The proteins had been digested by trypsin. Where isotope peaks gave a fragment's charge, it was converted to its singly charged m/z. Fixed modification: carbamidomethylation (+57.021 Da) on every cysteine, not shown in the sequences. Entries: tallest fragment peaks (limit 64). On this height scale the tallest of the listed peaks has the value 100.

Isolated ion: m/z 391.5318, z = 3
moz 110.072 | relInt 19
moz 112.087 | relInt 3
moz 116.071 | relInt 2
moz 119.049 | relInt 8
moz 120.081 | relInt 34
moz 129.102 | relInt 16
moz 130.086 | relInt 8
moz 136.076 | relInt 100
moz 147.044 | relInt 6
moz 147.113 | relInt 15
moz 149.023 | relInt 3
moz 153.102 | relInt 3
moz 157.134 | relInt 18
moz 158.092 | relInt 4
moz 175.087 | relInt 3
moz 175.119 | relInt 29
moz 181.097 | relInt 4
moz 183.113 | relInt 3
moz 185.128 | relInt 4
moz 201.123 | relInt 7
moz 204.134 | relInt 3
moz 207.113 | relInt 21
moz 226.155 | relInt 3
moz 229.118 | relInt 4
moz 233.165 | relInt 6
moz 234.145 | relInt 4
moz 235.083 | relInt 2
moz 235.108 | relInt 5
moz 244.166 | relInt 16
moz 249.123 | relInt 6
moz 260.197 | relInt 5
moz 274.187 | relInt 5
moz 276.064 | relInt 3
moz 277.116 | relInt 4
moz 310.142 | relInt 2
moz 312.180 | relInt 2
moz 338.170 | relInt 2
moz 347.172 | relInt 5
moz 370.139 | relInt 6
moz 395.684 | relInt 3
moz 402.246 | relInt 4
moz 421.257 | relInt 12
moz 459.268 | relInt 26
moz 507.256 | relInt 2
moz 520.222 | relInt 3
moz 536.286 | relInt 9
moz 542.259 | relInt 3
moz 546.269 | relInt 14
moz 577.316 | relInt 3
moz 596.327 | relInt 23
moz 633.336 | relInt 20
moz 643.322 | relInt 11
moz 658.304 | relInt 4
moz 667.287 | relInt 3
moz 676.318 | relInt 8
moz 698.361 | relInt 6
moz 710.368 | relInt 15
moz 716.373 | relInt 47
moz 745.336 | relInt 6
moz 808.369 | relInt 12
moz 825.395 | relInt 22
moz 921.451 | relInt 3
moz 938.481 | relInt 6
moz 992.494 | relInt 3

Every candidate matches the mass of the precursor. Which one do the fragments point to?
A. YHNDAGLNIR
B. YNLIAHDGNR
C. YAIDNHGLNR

YAIDNHGLNR, candidate C.

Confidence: 99%
Ions assigned: 175.119 = y1; 402.246 = y3; 459.268 = y4; 596.327 = y5; 710.368 = y6; 825.395 = y7; 938.481 = y8; 235.108 = b2; 158.092 = y1-NH3; 347.172 = y6-NH3²⁺; 808.369 = y7-NH3; 921.451 = y8-NH3; 992.494 = y9-NH3; 207.113 = a2; 157.134 = AI-CO internal; 185.128 = AI internal; 201.123 = ID-CO internal; 229.118 = ID internal; 110.072 = H immonium; 112.087 = R-NH3 immonium; 136.076 = Y immonium